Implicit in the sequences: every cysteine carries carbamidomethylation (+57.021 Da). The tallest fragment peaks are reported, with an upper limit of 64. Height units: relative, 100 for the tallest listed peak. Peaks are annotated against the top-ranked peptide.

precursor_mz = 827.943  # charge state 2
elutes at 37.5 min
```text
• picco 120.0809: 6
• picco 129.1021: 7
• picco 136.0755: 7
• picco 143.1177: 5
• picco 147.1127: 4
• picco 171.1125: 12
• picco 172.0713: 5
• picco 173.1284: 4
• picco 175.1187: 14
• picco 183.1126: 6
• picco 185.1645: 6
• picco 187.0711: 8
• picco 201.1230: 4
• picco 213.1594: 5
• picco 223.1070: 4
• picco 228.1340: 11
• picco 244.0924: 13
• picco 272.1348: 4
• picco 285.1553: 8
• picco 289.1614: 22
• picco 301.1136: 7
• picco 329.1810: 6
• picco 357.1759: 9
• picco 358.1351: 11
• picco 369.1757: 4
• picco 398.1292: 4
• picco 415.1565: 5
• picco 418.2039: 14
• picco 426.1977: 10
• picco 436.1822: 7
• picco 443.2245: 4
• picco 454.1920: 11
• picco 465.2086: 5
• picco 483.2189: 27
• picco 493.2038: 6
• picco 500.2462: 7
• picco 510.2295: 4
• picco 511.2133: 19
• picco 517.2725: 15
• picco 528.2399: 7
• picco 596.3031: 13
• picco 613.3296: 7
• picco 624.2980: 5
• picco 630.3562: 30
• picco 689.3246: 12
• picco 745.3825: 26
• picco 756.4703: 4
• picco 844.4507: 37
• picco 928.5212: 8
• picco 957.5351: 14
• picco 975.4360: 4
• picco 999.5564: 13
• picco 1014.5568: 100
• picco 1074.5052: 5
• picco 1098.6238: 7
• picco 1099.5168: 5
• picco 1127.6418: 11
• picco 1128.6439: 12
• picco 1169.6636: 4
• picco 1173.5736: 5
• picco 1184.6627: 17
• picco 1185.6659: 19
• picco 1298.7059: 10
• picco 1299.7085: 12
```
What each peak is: y1 = 175.12 | y2 = 289.16 | y3 = 418.20 | y4 = 517.27 | y5 = 630.36 | y6 = 745.38 | y7 = 844.45 | y8 = 957.54 | y9 = 1014.56 | y10 = 1127.64 | y11 = 1184.66 | y12 = 1298.71 | b2 = 171.11 | b3 = 228.13 | b4 = 357.18 | b6 = 528.24 | y2-NH3 = 272.13 | y4-NH3 = 500.25 | y5-NH3 = 613.33 | b5-NH3 = 454.19 | b6-H2O = 510.23 | b6-NH3 = 511.21 | b7-NH3 = 624.30 | a2 = 143.12 | a4 = 329.18 | int NG = 172.07 | int IV-CO = 185.16 | int GE = 187.07 | int IV = 213.16 | int EN = 244.09 | int NGI = 285.16 | int GEN = 301.11 | int GGEN = 358.14 | y10 iso1 = 1128.64 | y11 iso1 = 1185.67 | y12 iso1 = 1299.71
Best match: IGGENGIGIVDIVENR (moderate); or IGGENGIGIVDLVENR (very weak)

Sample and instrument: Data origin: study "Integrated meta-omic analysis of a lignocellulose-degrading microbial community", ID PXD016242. Conditions of this sample: organism: SEM1b microbial consortium (Ruminiclostridium thermocellum, Coprothermobacter proteolyticus, Methanothermobacter thermautotrophicus and others); material: cells from culture; medium: spruce cellulose medium; time: 13 h. Protein digestion was performed with trypsin. Spectra were recorded on Q Exactive using HCD fragmentation.